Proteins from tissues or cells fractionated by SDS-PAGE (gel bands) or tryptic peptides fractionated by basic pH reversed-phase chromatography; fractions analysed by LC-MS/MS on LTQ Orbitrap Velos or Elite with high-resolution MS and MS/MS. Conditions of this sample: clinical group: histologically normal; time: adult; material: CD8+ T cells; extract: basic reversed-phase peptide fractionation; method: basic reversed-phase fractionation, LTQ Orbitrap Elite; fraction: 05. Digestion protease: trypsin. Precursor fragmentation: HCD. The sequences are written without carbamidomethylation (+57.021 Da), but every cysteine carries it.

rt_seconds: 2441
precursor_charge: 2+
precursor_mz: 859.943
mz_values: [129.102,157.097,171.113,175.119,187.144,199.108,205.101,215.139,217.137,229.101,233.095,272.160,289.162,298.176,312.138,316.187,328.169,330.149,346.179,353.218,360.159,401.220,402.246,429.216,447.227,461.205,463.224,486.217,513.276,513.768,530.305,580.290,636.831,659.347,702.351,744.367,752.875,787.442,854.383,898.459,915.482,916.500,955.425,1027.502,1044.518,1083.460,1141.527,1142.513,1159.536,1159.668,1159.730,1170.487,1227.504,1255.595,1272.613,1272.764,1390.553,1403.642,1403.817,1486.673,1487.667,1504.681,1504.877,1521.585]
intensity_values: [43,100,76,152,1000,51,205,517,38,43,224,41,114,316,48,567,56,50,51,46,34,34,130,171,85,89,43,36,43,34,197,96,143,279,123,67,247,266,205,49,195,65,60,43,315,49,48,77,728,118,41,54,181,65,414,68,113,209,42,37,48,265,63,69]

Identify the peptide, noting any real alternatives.
TITMLDEQKEQLNR
Chance of being right: 99%

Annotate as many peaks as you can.
a(2) 187.144 | b(3) 316.187 | b(2) 215.139 | b(3)-H2O 298.176 | y(5) 659.347 | y(6) 787.442 | y(12)^2+ 752.875 | int. TM 233.095 | int. TM-CO 205.101 | y(4) 530.305 | b(4)-H2O 429.216 | y(1) 175.119 | y(10)^2+ 636.831 | y(3) 402.246 | y(11)^2+ 702.351 | y(2) 289.162 | y(9)^2+ 580.290 | int. TMLD 461.205 | b(4) 447.227 | y(12)-NH3^2+ 744.367 | int. ITM-H2O 328.169 | int. ITM 346.179 | y(4)-NH3 513.276 | int. LDEQ 486.217 | y(8)-H2O^2+ 513.768 | int. MLD 360.159
Further peaks fit a co-eluting peptide: TPMYGSQTPMYGSGSR, charge 2, m/z 860.38; its peaks: b(2) 199.108 | b(3) 330.149 | y(5) 463.224 | y(8) 854.383 | y(9) 955.425